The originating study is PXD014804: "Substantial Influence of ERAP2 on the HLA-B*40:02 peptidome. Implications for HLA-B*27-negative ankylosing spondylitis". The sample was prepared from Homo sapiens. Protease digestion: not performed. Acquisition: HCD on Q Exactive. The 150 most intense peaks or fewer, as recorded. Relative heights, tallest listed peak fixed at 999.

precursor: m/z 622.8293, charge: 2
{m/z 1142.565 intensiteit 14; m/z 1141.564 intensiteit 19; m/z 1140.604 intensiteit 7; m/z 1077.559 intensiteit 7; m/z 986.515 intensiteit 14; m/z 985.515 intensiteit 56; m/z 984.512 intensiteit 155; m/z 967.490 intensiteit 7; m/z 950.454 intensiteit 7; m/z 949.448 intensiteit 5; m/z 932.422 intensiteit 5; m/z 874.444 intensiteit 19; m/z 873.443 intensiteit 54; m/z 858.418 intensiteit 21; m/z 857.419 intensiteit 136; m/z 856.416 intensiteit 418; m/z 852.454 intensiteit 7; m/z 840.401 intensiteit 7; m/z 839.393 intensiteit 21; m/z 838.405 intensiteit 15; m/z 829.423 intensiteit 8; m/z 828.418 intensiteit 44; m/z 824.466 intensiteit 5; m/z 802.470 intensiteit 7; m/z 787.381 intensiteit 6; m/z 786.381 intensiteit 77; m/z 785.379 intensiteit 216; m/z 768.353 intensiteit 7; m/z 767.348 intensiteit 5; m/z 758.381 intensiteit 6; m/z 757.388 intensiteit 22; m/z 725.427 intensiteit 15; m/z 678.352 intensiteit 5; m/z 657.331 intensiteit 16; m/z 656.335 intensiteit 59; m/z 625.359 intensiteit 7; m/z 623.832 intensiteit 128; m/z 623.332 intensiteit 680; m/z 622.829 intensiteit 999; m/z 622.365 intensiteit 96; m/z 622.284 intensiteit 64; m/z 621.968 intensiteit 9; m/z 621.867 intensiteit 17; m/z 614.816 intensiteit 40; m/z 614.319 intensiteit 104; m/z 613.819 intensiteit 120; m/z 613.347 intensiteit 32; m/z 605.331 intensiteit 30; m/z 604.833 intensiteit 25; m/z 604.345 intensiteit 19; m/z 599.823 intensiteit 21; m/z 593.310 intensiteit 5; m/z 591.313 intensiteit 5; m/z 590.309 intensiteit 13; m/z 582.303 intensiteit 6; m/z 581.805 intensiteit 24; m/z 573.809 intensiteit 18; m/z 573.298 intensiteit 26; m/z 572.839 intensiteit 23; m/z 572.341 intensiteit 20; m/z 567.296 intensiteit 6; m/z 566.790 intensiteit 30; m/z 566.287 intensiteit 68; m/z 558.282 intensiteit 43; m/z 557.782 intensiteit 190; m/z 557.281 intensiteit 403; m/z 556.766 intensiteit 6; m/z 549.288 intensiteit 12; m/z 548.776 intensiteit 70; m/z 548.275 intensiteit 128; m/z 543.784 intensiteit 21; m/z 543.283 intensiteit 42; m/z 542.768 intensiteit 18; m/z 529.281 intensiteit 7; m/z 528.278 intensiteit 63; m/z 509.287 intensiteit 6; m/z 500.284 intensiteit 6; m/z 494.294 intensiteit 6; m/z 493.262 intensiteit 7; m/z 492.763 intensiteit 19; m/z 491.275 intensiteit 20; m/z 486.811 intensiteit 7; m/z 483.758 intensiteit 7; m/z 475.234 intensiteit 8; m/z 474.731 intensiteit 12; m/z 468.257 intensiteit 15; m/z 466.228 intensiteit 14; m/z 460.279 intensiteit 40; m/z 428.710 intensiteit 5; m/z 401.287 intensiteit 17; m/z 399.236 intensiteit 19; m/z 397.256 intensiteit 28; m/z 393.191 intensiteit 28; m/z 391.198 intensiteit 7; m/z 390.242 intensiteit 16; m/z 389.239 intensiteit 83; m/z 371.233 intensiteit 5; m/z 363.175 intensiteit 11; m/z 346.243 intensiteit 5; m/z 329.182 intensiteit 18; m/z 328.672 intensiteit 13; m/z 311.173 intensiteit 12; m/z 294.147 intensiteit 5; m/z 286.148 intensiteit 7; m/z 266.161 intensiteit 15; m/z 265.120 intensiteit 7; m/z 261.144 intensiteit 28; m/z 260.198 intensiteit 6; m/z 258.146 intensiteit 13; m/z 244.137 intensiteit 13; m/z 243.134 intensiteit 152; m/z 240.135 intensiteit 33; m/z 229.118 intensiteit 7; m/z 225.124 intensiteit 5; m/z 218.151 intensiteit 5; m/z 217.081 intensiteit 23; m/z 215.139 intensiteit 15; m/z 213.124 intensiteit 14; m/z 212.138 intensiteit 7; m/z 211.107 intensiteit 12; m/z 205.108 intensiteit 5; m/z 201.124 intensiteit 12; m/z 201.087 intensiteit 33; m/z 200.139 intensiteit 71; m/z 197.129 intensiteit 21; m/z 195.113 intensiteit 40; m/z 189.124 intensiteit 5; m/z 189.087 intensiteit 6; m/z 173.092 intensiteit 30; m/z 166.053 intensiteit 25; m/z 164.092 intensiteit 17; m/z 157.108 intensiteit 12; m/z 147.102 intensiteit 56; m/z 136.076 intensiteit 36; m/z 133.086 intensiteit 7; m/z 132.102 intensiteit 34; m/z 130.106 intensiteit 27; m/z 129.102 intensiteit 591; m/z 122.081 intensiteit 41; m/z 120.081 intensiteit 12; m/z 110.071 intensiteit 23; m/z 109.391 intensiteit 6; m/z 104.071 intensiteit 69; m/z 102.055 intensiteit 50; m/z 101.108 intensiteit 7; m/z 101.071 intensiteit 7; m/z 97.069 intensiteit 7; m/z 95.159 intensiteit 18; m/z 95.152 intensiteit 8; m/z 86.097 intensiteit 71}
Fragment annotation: 132.102 is y1, 261.144 is y2, 389.239 is y3, 460.279 is y4, 286.148 is b2, 399.236 is b3, 528.278 is b4, 656.335 is b5, 328.672 is b5^2+, 785.379 is b6, 393.191 is b6^2+, 856.416 is b7, 428.710 is b7^2+, 984.512 is b8, 492.763 is b8^2+, 557.281 is b9^2+, 243.134 is y2-H2O, 828.418 is y7-H2O, 768.353 is b6-NH3, 838.405 is b7-H2O, 839.393 is b7-NH3, 967.490 is b8-NH3, 483.758 is b8-H2O^2+, 548.275 is b9-H2O^2+, 500.284 is a4, 757.388 is a6, 613.819 is prec-H2O^2+, 622.829 is prec^2+, 173.092 is int EA-CO, 200.139 is int AK, 201.087 is int EA, 240.135 is int KE-H2O, 258.146 is int KE, 311.173 is int EAK-H2O, 329.182 is int EAK, 86.097 is imm(L/I), 101.071 is imm(Q), 101.108 is imm(K), 102.055 is imm(E), 244.137 is y2-H2O isotope, 390.242 is y3 isotope, 493.262 is b8^2+ isotope, 529.281 is b4 isotope, 548.776 is b9-H2O^2+ isotope, 557.782 is b9^2+ isotope, 558.282 is b9^2+ 2nd isotope, 614.319 is prec-H2O^2+ isotope, 614.816 is prec-H2O^2+ 2nd isotope, 623.332 is prec^2+ isotope, 623.832 is prec^2+ 2nd isotope, 786.381 is b6 isotope, 787.381 is b6 2nd isotope, 829.423 is y7-H2O isotope, 840.401 is b7-NH3 isotope, 857.419 is b7 isotope, 858.418 is b7 2nd isotope, 985.515 is b8 isotope, 986.515 is b8 2nd isotope
Assignment: RELEQEAKEL
Confidence in the match: 99%
Modifications: none; Elemental formula: C52H89N15O20; Mass error: +2.6 ppm; Share of listed intensity explained: 70%; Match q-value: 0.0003; Protein: Nuclear factor NF-kappa-B p100 subunit (NFKB2, Q00653); Position in protein: 172-181; Neutral mass: 1243.644 Da